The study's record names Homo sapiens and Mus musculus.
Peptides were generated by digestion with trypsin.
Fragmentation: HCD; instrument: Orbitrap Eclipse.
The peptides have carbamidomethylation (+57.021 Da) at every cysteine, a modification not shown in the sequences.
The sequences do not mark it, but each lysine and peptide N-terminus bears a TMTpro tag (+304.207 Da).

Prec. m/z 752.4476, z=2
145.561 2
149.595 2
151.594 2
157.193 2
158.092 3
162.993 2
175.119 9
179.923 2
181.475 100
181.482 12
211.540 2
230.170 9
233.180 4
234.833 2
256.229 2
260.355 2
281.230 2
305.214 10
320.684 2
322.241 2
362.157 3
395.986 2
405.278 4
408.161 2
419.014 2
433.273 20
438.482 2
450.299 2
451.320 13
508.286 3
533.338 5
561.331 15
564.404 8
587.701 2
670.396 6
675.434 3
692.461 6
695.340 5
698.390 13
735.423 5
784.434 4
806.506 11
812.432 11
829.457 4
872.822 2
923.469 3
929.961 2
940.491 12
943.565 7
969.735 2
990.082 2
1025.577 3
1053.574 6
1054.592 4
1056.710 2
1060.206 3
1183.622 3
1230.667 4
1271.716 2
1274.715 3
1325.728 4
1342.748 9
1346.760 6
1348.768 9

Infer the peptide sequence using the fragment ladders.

Precursor m/z 752.4476, charge 2+, neutral mass 1502.881 Da.

y ladder (C-terminus first), start = water + proton (19.018):
y1 451.320: +432.302 = K(+304.21)
y2 564.404: +113.084 = L/I
y3 692.461: +128.057 = Q
y4 806.506: +114.045 = N
y5 943.565: +137.059 = H
From: last y ion; to: whole peptide (MH+); difference: 560.32 = perhaps Q + Q, after taking off the terminal +304.21

b series, N-terminal end first, starting from the mass of a proton (1.007):
b1 433.273: +432.266 = Q with the terminal +304.21
b2 561.331: +128.058 = Q
b3 698.390: +137.059 = H
b4 812.432: +114.042 = N
b5 940.491: +128.059 = Q
b6 1053.574: +113.083 = L/I
End of the b ladder to MH+ - H2O: 432.30 = K(+304.21)

Peptide match QQHNQLK; calc. mass 1502.881 Da. Note that the steps do not separate L from I.

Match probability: 0.99
Ions assigned:
whole tag 305.21
a1 405.28
b1 433.27
y1 451.32
a2 533.34
b2 561.33
y2 564.40
a3 670.40
y3-NH3 675.43
y3 692.46
b3 698.39
a4 784.43
y4 806.51
b4 812.43
b5-NH3 923.47
b5 940.49
y5 943.57
a6 1025.58
b6 1053.57
y6-NH3 1054.59